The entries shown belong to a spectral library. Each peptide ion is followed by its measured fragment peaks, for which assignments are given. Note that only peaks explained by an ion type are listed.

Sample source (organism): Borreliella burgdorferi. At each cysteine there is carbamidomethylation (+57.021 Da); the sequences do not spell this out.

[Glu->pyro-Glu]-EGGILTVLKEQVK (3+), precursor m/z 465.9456
> 129.103,21 y1-H2O+
> 130.087,8 y1-NH3+
> 141.066,7 a2+
> 143.118,64 GI-CO internal
> 147.113,17 y1+
> 169.061,23 b2+
> 171.113,5 GI internal
> 173.129,42 TV-CO internal
> 187.144,18 LT-CO internal
> 197.129,12 LT-H2O internal
> 198.088,6 a3+
> 200.140,3 QV-CO internal
> 201.124,19 TV internal
> 215.139,21 LT internal
> 228.135,4 QV internal
> 242.187,6 LK internal
> 246.182,7 y2+
> 258.109,3 EQ internal
> 296.198,21 LTV-H2O internal
> 311.172,97 a4+
> 314.208,7 LTV internal
> 316.193,5 y5++
> 339.167,19 b4+
> 356.230,4 y3-H2O+
> 357.178,4 EQV internal
> 357.214,5 y3-NH3+
> 372.735,21 y6++
> 374.241,8 y3+
> 422.270,33 y7++
> 427.293,3 ILTV internal
> 463.789,5 y8-H2O++
> 472.794,78 y8++
> 485.273,16 y4-H2O+
> 499.289,3 LKEQ internal
> 503.284,32 y4+
> 520.331,17 y9-H2O++
> 529.336,100 y9++
> 535.289,4 b6-H2O+
> 585.878,4 y10++
> 613.368,3 y5-H2O+
> 614.388,5 y11++
> 631.379,63 y5+
> 726.453,3 y6-H2O+
> 727.441,3 y6-NH3+
> 744.463,96 y6+
> 843.531,43 y7+
> 944.579,21 y8+
> 1057.664,3 y9+
Conf.: 99%

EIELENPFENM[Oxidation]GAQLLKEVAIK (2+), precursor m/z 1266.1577
> 129.102,16 y1-H2O+
> 147.113,24 y1+
> 215.139,46 a2+
> 225.124,39 b2-H2O+
> 243.134,65 b2+
> 244.093,13 EN internal
> 260.197,23 y2+
> 331.235,46 y3+
> 354.167,53 b3-H2O+
> 357.178,20 LEN internal
> 372.177,100 b3+
> 374.172,14 PFE internal
> 430.303,25 y4+
> 467.251,22 b4-H2O+
> 485.262,34 b4+
> 486.220,11 ELEN internal
> 488.215,23 ENPF internal
> 541.336,19 y5-H2O+
> 559.346,34 y5+
> 586.310,12 a5+
> 596.294,11 b5-H2O+
> 614.305,28 b5+
> 687.442,42 y6+
> 728.348,19 b6+
> 800.526,29 y7+
> 870.490,28 y16-CH4SO++
> 893.981,13 y16-NH3++
> 902.490,61 y16++
> 913.610,21 y8+
> 927.512,11 y17-CH4SO++
> 959.511,20 y17++
> 1041.668,16 y9+
> 1112.707,11 y10+
> 1169.727,47 y11+
> 1234.160,35 precursor-CH4SO++
> 1252.765,19 y12-CH4SO+
> 1257.153,11 precursor-H2O++
> 1257.652,22 precursor-NH3++
> 1316.763,19 y12+
> 1366.807,32 y13-CH4SO+
> 1430.806,39 y13+
> 1495.848,18 y14-CH4SO+
> 1559.845,24 y14+
> 1642.917,11 y15-CH4SO+
> 1706.918,15 y15+
> 1739.970,71 y16-CH4SO+
> 1803.970,83 y16+
> 1854.011,20 y17-CH4SO+
> 1918.012,19 y17+
Conf.: 99%

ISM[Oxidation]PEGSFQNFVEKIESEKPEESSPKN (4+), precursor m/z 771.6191
> 120.081,44 Imm-F
> 133.061,12 y1+
> 173.129,10 a2+
> 199.108,39 PE-CO internal
> 201.124,16 b2+
> 226.155,100 KP internal
> 227.103,47 PE internal
> 235.075,10 SM[Oxidation] internal
> 261.156,13 y2+
> 284.125,22 PEG internal
> 284.161,9 b3-CH4SO+
> 330.149,40 b3-H2O+
> 348.160,14 b3+
> 356.146,13 PEE internal
> 358.209,56 y3+
> 371.157,12 PEGS internal
> 444.210,15 y8++
> 445.242,9 y4+
> 490.231,11 NFVE internal
> 530.210,11 PEESS internal
> 532.274,12 y5+
> 646.285,12 PEGSFQ internal
> 661.315,11 y6+
> 680.822,9 y12++
> 737.358,9 y13++
> 801.405,11 y14++
> 865.927,11 y15++
> 870.388,12 y8-NH3+
> 887.411,91 y8+
> 912.773,24 y24+++
> 915.459,10 y16++
> 1015.508,16 y9+
> 1046.016,12 y18++
> 1231.582,23 y11+
> 1247.097,12 y22-NH3++
> 1255.604,19 y22++
> 1360.625,31 y12+
> 1473.708,18 y13+
Conf.: 99%

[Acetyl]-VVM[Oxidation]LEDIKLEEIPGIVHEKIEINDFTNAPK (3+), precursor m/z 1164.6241
> 110.071,18 Imm-H
> 129.102,20 y1-H2O+
> 226.155,19 y2-H2O+
> 244.166,100 y2+
> 315.203,23 y3+
> 429.246,18 y4+
> 530.295,17 y5+
> 633.338,17 PGIVHE internal
> 677.363,31 y6+
> 828.425,34 y14++
> 877.960,16 y15++
> 906.430,26 y8+
> 1011.537,52 y18++
> 1012.039,82 y18++ M+1
> 1019.516,27 y9+
> 1148.560,55 y10+
> 1197.124,16 y21++
> 1253.671,31 y22++
> 1261.643,60 y11+
> 1317.712,20 y23++
> 1389.737,53 y12+
> 1431.764,23 y25++
> 1432.267,49 y25++ M+1
> 1518.789,42 y13+
> 1519.788,44 y13+ M+1
> 1655.839,39 y14+
> 1754.905,17 y15+
Conf.: 90%